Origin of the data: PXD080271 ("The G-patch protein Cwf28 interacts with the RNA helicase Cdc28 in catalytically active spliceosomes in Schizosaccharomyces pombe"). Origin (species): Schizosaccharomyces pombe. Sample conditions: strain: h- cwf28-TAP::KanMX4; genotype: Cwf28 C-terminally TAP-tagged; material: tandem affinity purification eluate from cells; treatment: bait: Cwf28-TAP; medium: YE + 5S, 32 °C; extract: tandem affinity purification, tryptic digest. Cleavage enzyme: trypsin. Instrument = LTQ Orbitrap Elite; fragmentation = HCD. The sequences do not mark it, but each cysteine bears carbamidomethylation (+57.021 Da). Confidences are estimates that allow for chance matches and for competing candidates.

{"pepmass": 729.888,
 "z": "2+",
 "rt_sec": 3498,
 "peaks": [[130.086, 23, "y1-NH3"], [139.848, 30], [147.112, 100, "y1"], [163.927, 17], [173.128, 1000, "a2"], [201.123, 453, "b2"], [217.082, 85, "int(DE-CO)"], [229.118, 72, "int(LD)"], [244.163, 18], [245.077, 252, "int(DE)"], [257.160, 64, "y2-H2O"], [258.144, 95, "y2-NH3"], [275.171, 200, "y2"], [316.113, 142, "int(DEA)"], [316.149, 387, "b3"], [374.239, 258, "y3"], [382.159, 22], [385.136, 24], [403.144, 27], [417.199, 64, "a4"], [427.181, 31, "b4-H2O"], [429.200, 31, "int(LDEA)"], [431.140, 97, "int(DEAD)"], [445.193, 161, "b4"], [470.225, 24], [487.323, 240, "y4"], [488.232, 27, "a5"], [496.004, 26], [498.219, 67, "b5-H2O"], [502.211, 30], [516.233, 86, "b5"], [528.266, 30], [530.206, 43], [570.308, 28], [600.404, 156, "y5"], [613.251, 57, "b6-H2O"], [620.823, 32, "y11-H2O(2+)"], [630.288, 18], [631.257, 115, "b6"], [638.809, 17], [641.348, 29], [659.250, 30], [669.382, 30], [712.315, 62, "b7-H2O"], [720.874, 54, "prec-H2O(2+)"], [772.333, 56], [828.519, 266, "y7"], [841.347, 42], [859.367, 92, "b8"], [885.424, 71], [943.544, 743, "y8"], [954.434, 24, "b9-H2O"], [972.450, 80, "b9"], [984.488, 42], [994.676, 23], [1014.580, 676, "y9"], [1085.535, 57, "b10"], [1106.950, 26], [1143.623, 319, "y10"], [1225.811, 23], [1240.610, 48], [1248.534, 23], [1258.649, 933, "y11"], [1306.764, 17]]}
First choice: SLDEADVEILVQK, probability 0.99
Share of listed intensity explained: 90%
From protein: Pre-mRNA-splicing factor cwf21 (cwf21, O14161)
Location: 118-130
Neutral mass: 1457.761 Da
Residues whose order the peaks leave open: S1-L2, V7-E8